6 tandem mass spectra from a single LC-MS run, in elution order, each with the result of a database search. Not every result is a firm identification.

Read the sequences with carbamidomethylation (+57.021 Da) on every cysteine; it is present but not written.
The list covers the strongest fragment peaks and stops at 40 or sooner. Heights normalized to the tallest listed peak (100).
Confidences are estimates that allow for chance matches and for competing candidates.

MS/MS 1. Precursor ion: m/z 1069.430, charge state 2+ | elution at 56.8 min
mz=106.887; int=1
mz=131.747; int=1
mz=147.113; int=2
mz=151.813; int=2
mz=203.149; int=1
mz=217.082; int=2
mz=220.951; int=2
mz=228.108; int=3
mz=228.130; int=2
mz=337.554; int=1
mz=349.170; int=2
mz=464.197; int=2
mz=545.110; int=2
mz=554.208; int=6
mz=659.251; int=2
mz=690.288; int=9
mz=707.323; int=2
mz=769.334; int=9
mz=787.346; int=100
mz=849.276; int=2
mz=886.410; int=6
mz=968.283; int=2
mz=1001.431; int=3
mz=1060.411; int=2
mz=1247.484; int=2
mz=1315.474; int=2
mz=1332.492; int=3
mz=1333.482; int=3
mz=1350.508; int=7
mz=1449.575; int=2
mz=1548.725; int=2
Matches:
  GSSEQAESDNMDVPPEDDSK picked at isotope +1 [90%]
PTMs: none
Monoisotopic mass: 2135.8437 Da
Observed mass: 2136.845 Da (M+1 peak)
Labelled peaks:
mz=106.887; int=1; assignment=none
mz=131.747; int=1; assignment=none
mz=147.113; int=2; assignment=y1
mz=151.813; int=2; assignment=none
mz=203.149; int=1; assignment=none
mz=217.082; int=2; assignment=SE internal
mz=220.951; int=2; assignment=none
mz=228.108; int=3; assignment=none
mz=228.130; int=2; assignment=none
mz=337.554; int=1; assignment=none
mz=349.170; int=2; assignment=y3
mz=464.197; int=2; assignment=y4
mz=545.110; int=2; assignment=none
mz=554.208; int=6; assignment=PPEDD internal
mz=659.251; int=2; assignment=none
mz=690.288; int=9; assignment=y6
mz=707.323; int=2; assignment=none
mz=769.334; int=9; assignment=y7-18
mz=787.346; int=100; assignment=y7
mz=849.276; int=2; assignment=none
mz=886.410; int=6; assignment=y8
mz=968.283; int=2; assignment=none
mz=1001.431; int=3; assignment=y9
mz=1060.411; int=2; assignment=prec-17(2+)
mz=1247.484; int=2; assignment=none
mz=1315.474; int=2; assignment=none
mz=1332.492; int=3; assignment=b13-18
mz=1333.482; int=3; assignment=b13-17
mz=1350.508; int=7; assignment=b13
mz=1449.575; int=2; assignment=none
mz=1548.725; int=2; assignment=none

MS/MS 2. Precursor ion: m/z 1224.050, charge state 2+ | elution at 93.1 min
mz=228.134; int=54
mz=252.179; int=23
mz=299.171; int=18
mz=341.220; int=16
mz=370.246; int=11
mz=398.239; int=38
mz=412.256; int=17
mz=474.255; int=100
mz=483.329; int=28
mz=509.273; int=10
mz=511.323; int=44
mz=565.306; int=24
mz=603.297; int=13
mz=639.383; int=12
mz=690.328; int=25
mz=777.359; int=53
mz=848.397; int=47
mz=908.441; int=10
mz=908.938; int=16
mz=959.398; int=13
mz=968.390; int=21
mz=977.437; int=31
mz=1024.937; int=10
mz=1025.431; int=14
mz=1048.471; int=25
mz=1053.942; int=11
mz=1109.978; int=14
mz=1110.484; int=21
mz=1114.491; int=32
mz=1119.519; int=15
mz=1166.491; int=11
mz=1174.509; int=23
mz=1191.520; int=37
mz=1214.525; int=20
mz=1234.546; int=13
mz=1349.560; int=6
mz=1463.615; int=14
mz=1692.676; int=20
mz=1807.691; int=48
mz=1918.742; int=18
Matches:
  GAVLGLQDGGDNDDAAEASSEPTEK picked at isotope +1 [90%]
PTMs: none
Monoisotopic mass: 2445.0779 Da
Observed mass: 2446.085 Da (M+1 peak)
Labelled peaks:
mz=228.134; int=54; assignment=b3
mz=252.179; int=23; assignment=none
mz=299.171; int=18; assignment=GLQ internal
mz=341.220; int=16; assignment=b4
mz=370.246; int=11; assignment=a5
mz=398.239; int=38; assignment=b5
mz=412.256; int=17; assignment=LGLQ internal
mz=474.255; int=100; assignment=y4
mz=483.329; int=28; assignment=a6
mz=509.273; int=10; assignment=none
mz=511.323; int=44; assignment=b6
mz=565.306; int=24; assignment=none
mz=603.297; int=13; assignment=y5
mz=639.383; int=12; assignment=b7
mz=690.328; int=25; assignment=y6
mz=777.359; int=53; assignment=y7
mz=848.397; int=47; assignment=y8
mz=908.441; int=10; assignment=none
mz=908.938; int=16; assignment=none
mz=959.398; int=13; assignment=none
mz=968.390; int=21; assignment=y19(2+)
mz=977.437; int=31; assignment=y9
mz=1024.937; int=10; assignment=y20(2+)
mz=1025.431; int=14; assignment=y20(2+) M+1
mz=1048.471; int=25; assignment=y10
mz=1053.942; int=11; assignment=none
mz=1109.978; int=14; assignment=y22(2+)
mz=1110.484; int=21; assignment=y22(2+) M+1
mz=1114.491; int=32; assignment=none
mz=1119.519; int=15; assignment=y11
mz=1166.491; int=11; assignment=none
mz=1174.509; int=23; assignment=none
mz=1191.520; int=37; assignment=none
mz=1214.525; int=20; assignment=prec-18(2+)
mz=1234.546; int=13; assignment=y12
mz=1349.560; int=6; assignment=y13
mz=1463.615; int=14; assignment=y14
mz=1692.676; int=20; assignment=y17
mz=1807.691; int=48; assignment=y18
mz=1918.742; int=18; assignment=y19-17

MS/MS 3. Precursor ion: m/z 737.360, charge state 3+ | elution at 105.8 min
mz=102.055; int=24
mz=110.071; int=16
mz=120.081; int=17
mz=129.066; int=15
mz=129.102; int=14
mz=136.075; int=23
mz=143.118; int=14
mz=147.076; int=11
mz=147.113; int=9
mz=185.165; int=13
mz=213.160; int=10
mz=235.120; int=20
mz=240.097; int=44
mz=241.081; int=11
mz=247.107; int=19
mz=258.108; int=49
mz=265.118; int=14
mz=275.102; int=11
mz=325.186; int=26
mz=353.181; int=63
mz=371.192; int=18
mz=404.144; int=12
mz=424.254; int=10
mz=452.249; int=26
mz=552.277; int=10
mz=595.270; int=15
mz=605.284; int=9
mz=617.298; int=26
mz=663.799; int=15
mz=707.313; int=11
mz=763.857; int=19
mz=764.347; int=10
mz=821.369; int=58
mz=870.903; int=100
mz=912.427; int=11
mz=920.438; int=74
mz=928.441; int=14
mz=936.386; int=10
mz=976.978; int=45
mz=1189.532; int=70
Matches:
  EQIVVDLSHPGVSEDDQ[Deamidated]VSR [99%]
PTMs: deamidation on Q17
Monoisotopic mass: 2209.0499 Da
Observed mass: 2209.058 Da
Labelled peaks:
mz=102.055; int=24; assignment=a1
mz=110.071; int=16; assignment=immonium H
mz=120.081; int=17; assignment=none
mz=129.066; int=15; assignment=none
mz=129.102; int=14; assignment=none
mz=136.075; int=23; assignment=none
mz=143.118; int=14; assignment=none
mz=147.076; int=11; assignment=none
mz=147.113; int=9; assignment=none
mz=185.165; int=13; assignment=IV-28 internal
mz=213.160; int=10; assignment=IV internal
mz=235.120; int=20; assignment=HP internal
mz=240.097; int=44; assignment=b2-18
mz=241.081; int=11; assignment=b2-17
mz=247.107; int=19; assignment=none
mz=258.108; int=49; assignment=b2
mz=265.118; int=14; assignment=none
mz=275.102; int=11; assignment=none
mz=325.186; int=26; assignment=none
mz=353.181; int=63; assignment=b3-18
mz=371.192; int=18; assignment=b3
mz=404.144; int=12; assignment=none
mz=424.254; int=10; assignment=none
mz=452.249; int=26; assignment=b4-18
mz=552.277; int=10; assignment=none
mz=595.270; int=15; assignment=y11(2+)
mz=605.284; int=9; assignment=y5
mz=617.298; int=26; assignment=none
mz=663.799; int=15; assignment=y12(2+)
mz=707.313; int=11; assignment=y13(2+)
mz=763.857; int=19; assignment=y14(2+)
mz=764.347; int=10; assignment=none
mz=821.369; int=58; assignment=y15(2+)
mz=870.903; int=100; assignment=y16(2+)
mz=912.427; int=11; assignment=none
mz=920.438; int=74; assignment=y17(2+)
mz=928.441; int=14; assignment=none
mz=936.386; int=10; assignment=y8
mz=976.978; int=45; assignment=y18(2+)
mz=1189.532; int=70; assignment=y11

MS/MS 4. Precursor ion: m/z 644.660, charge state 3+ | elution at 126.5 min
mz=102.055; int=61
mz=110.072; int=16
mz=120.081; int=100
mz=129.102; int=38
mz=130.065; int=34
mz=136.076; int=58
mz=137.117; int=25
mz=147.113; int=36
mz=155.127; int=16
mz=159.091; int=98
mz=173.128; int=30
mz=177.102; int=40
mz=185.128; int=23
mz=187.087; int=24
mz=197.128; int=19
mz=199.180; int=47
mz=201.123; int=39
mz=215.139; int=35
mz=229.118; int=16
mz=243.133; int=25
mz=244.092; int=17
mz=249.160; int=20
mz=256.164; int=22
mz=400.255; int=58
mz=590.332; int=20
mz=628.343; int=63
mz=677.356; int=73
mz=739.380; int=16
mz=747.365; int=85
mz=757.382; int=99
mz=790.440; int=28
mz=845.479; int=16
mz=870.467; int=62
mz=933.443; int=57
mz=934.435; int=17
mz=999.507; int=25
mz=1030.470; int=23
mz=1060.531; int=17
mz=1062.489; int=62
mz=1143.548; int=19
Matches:
  KGFN[Deamidated]EGLWEIENNPGVK [90%]
PTMs: deamidation on N4
Monoisotopic mass: 1930.9425 Da
Observed mass: 1930.958 Da
Labelled peaks:
mz=102.055; int=61; assignment=immonium E
mz=110.072; int=16; assignment=none
mz=120.081; int=100; assignment=immonium F
mz=129.102; int=38; assignment=y1-18
mz=130.065; int=34; assignment=none
mz=136.076; int=58; assignment=none
mz=137.117; int=25; assignment=none
mz=147.113; int=36; assignment=y1
mz=155.127; int=16; assignment=none
mz=159.091; int=98; assignment=immonium W
mz=173.128; int=30; assignment=none
mz=177.102; int=40; assignment=none
mz=185.128; int=23; assignment=none
mz=187.087; int=24; assignment=none
mz=197.128; int=19; assignment=none
mz=199.180; int=47; assignment=none
mz=201.123; int=39; assignment=none
mz=215.139; int=35; assignment=EI-28 internal
mz=229.118; int=16; assignment=none
mz=243.133; int=25; assignment=EI internal
mz=244.092; int=17; assignment=EN internal
mz=249.160; int=20; assignment=none
mz=256.164; int=22; assignment=none
mz=400.255; int=58; assignment=y4
mz=590.332; int=20; assignment=none
mz=628.343; int=63; assignment=y6
mz=677.356; int=73; assignment=none
mz=739.380; int=16; assignment=none
mz=747.365; int=85; assignment=b7
mz=757.382; int=99; assignment=y7
mz=790.440; int=28; assignment=none
mz=845.479; int=16; assignment=none
mz=870.467; int=62; assignment=y8
mz=933.443; int=57; assignment=b8
mz=934.435; int=17; assignment=none
mz=999.507; int=25; assignment=y9
mz=1030.470; int=23; assignment=none
mz=1060.531; int=17; assignment=none
mz=1062.489; int=62; assignment=b9
mz=1143.548; int=19; assignment=none

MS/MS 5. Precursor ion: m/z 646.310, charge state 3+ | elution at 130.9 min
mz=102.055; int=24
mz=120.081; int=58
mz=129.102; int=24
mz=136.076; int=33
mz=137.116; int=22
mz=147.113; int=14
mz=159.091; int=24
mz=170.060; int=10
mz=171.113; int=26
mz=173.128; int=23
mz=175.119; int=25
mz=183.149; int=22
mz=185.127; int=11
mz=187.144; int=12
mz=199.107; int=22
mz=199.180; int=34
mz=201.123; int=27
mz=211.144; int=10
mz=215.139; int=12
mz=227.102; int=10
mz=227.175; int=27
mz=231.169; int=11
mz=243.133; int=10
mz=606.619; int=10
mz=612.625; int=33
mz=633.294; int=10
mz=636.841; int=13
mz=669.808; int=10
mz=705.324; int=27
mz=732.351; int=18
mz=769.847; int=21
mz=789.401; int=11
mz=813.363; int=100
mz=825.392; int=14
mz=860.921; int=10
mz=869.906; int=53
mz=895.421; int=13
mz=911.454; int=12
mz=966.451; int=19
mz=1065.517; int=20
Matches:
  TPLSEAEFEEIMNRN[Deamidated]R [65%]
  TPLSEAEFEEIMN[Deamidated]RNR [20%]
Observed mass: 1935.908 Da
Labelled peaks for the first candidate:
mz=102.055; int=24; assignment=immonium E
mz=120.081; int=58; assignment=immonium F
mz=129.102; int=24; assignment=none
mz=136.076; int=33; assignment=none
mz=137.116; int=22; assignment=none
mz=147.113; int=14; assignment=none
mz=159.091; int=24; assignment=none
mz=170.060; int=10; assignment=none
mz=171.113; int=26; assignment=a2
mz=173.128; int=23; assignment=none
mz=175.119; int=25; assignment=y1
mz=183.149; int=22; assignment=none
mz=185.127; int=11; assignment=none
mz=187.144; int=12; assignment=none
mz=199.107; int=22; assignment=b2
mz=199.180; int=34; assignment=none
mz=201.123; int=27; assignment=none
mz=211.144; int=10; assignment=none
mz=215.139; int=12; assignment=none
mz=227.102; int=10; assignment=none
mz=227.175; int=27; assignment=none
mz=231.169; int=11; assignment=none
mz=243.133; int=10; assignment=none
mz=606.619; int=10; assignment=none
mz=612.625; int=33; assignment=y15(3+)
mz=633.294; int=10; assignment=none
mz=636.841; int=13; assignment=none
mz=669.808; int=10; assignment=y10(2+)
mz=705.324; int=27; assignment=y11(2+)
mz=732.351; int=18; assignment=none
mz=769.847; int=21; assignment=y12(2+)
mz=789.401; int=11; assignment=none
mz=813.363; int=100; assignment=y13(2+)
mz=825.392; int=14; assignment=none
mz=860.921; int=10; assignment=none
mz=869.906; int=53; assignment=y14(2+)
mz=895.421; int=13; assignment=none
mz=911.454; int=12; assignment=none
mz=966.451; int=19; assignment=none
mz=1065.517; int=20; assignment=none

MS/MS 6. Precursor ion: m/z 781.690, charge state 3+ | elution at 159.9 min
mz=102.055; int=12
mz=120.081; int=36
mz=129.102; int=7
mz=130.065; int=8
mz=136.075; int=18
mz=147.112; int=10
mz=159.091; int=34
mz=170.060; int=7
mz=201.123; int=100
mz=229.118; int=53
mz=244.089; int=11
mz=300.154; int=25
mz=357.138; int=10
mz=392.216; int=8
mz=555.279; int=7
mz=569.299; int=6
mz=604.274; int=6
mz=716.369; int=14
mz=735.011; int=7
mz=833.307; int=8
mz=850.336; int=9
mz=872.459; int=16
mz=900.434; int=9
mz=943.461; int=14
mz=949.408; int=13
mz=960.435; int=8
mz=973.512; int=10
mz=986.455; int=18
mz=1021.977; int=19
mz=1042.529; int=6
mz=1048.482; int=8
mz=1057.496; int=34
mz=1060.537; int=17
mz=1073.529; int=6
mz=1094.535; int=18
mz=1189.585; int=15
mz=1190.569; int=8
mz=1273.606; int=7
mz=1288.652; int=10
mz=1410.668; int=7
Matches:
  DIAAGDFIEHAEFSGNLYGTSK picked at isotope +1 [90%]
PTMs: none
Monoisotopic mass: 2341.0863 Da
Observed mass: 2342.048 Da (M+1 peak)
Labelled peaks:
mz=102.055; int=12; assignment=immonium E
mz=120.081; int=36; assignment=immonium F
mz=129.102; int=7; assignment=y1-18
mz=130.065; int=8; assignment=none
mz=136.075; int=18; assignment=immonium Y
mz=147.112; int=10; assignment=y1
mz=159.091; int=34; assignment=none
mz=170.060; int=7; assignment=none
mz=201.123; int=100; assignment=a2
mz=229.118; int=53; assignment=b2
mz=244.089; int=11; assignment=none
mz=300.154; int=25; assignment=b3
mz=357.138; int=10; assignment=none
mz=392.216; int=8; assignment=y4
mz=555.279; int=7; assignment=y5
mz=569.299; int=6; assignment=none
mz=604.274; int=6; assignment=none
mz=716.369; int=14; assignment=none
mz=735.011; int=7; assignment=none
mz=833.307; int=8; assignment=none
mz=850.336; int=9; assignment=none
mz=872.459; int=16; assignment=none
mz=900.434; int=9; assignment=y16(2+)
mz=943.461; int=14; assignment=none
mz=949.408; int=13; assignment=none
mz=960.435; int=8; assignment=none
mz=973.512; int=10; assignment=none
mz=986.455; int=18; assignment=y18(2+)
mz=1021.977; int=19; assignment=y19(2+)
mz=1042.529; int=6; assignment=none
mz=1048.482; int=8; assignment=y20-18(2+)
mz=1057.496; int=34; assignment=y20(2+)
mz=1060.537; int=17; assignment=none
mz=1073.529; int=6; assignment=y10
mz=1094.535; int=18; assignment=none
mz=1189.585; int=15; assignment=none
mz=1190.569; int=8; assignment=none
mz=1273.606; int=7; assignment=y12
mz=1288.652; int=10; assignment=none
mz=1410.668; int=7; assignment=y13

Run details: Material from Homo sapiens was analysed. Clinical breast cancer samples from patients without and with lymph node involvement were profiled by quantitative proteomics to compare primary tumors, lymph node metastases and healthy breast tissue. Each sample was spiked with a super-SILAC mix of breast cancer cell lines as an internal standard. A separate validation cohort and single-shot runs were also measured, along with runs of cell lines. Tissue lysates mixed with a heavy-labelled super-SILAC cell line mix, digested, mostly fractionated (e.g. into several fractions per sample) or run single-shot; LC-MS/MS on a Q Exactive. The proteins underwent trypsin digestion. Tandem mass spectra were obtained by HCD.